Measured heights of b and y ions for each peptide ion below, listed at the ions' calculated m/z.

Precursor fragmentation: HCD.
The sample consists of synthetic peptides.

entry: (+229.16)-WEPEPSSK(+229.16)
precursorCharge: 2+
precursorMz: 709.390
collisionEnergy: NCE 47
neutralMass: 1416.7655
mz_values: [376.276, 416.250, 463.308, 545.292, 550.340, 642.345, 647.393, 771.387, 776.435, 873.488]
intensity_values: [370, 899, 350, 559, 280, 70, 999, 100, 60, 140]
assignment: ["y1+", "b1+", "y2+", "b2+", "y3+", "b3+", "y4+", "b4+", "y5+", "y6+"]

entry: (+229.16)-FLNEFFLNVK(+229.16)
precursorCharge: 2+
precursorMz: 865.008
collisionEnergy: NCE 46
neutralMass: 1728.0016
mz_values: [376.276, 377.239, 475.344, 490.323, 589.387, 604.366, 702.471, 733.408, 849.540, 880.477, 996.608, 1027.545, 1140.629, 1254.672]
intensity_values: [430, 999, 170, 380, 140, 490, 80, 659, 40, 320, 20, 130, 30, 20]
assignment: ["y1+", "b1+", "y2+", "b2+", "y3+", "b3+", "y4+", "b4+", "y5+", "b5+", "y6+", "b6+", "b7+", "b8+"]

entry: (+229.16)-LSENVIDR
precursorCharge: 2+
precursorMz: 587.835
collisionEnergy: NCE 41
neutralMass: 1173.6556
mz_values: [175.119, 290.146, 343.254, 403.230, 430.286, 502.298, 559.329, 616.341, 673.372, 772.440, 832.416, 885.524, 1000.551]
intensity_values: [999, 60, 170, 40, 100, 40, 210, 120, 539, 200, 130, 30, 100]
assignment: ["y1+", "y2+", "b1+", "y3+", "b2+", "y4+", "b3+", "y5+", "b4+", "b5+", "y7+", "b6+", "b7+"]

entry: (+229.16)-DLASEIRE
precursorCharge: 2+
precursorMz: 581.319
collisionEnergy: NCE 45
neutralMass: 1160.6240
mz_values: [148.060, 304.162, 345.197, 417.246, 458.281, 507.793, 529.318, 546.288, 616.350, 633.320, 704.357, 745.393, 817.441, 858.477]
intensity_values: [80, 180, 999, 699, 619, 70, 739, 30, 769, 60, 110, 839, 470, 90]
assignment: ["y1+", "y2+", "b1+", "y3+", "b2+", "b7++", "b3+", "y4+", "b4+", "y5+", "y6+", "b5+", "y7+", "b6+"]

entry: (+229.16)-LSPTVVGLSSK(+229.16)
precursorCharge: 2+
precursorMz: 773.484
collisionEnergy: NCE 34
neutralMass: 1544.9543
mz_values: [343.254, 376.276, 430.286, 463.308, 550.340, 558.845, 628.387, 663.424, 720.445, 727.455, 819.514, 826.524, 883.545, 918.582, 996.629, 1019.630, 1083.661, 1116.683, 1203.715]
intensity_values: [839, 210, 999, 250, 380, 40, 170, 130, 769, 390, 549, 340, 130, 130, 110, 80, 80, 689, 480]
assignment: ["b1+", "y1+", "b2+", "y2+", "y3+", "y9++", "b4+", "y4+", "y5+", "b5+", "y6+", "b6+", "b7+", "y7+", "b8+", "y8+", "b9+", "y9+", "y10+"]

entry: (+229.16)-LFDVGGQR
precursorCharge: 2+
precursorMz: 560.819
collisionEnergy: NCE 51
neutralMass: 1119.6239
mz_values: [175.119, 303.178, 316.162, 343.254, 360.199, 417.220, 490.323, 516.289, 605.350, 631.316, 704.418, 761.440, 778.384, 818.461]
intensity_values: [589, 70, 30, 410, 50, 110, 210, 569, 999, 40, 40, 50, 20, 10]
assignment: ["y1+", "y2+", "y6++", "b1+", "y3+", "y4+", "b2+", "y5+", "b3+", "y6+", "b4+", "b5+", "y7+", "b6+"]

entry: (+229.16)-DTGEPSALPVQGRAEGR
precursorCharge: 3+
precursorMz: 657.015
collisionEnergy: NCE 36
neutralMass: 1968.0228
mz_values: [175.119, 232.140, 294.664, 323.175, 345.197, 361.183, 387.204, 432.220, 436.738, 446.245, 485.265, 503.266, 541.807, 577.325, 588.321, 620.841, 632.309, 645.343, 669.368, 729.362, 733.889, 762.400, 769.412, 773.401, 804.931, 812.924, 816.394, 869.452, 872.470, 887.431, 897.963, 969.522, 1000.515, 1082.607, 1153.644, 1196.636, 1337.728]
intensity_values: [150, 629, 10, 40, 230, 20, 30, 100, 10, 80, 380, 110, 90, 50, 20, 40, 999, 60, 889, 20, 30, 140, 70, 60, 50, 589, 220, 599, 40, 779, 180, 340, 430, 30, 10, 20, 40]
assignment: ["y1+", "y2+", "y5++", "y6++", "b1+", "y3+", "y7++", "y4+", "y8++", "b2+", "y9++", "b3+", "y10++", "y11++", "y5+", "y12++", "b4+", "y6+", "y13++", "b5+", "y14++", "y15++", "b13++", "y7+", "b14++", "y16++", "b6+", "b15++", "y8+", "b7+", "b16++", "y9+", "b8+", "y10+", "y11+", "b10+", "y13+"]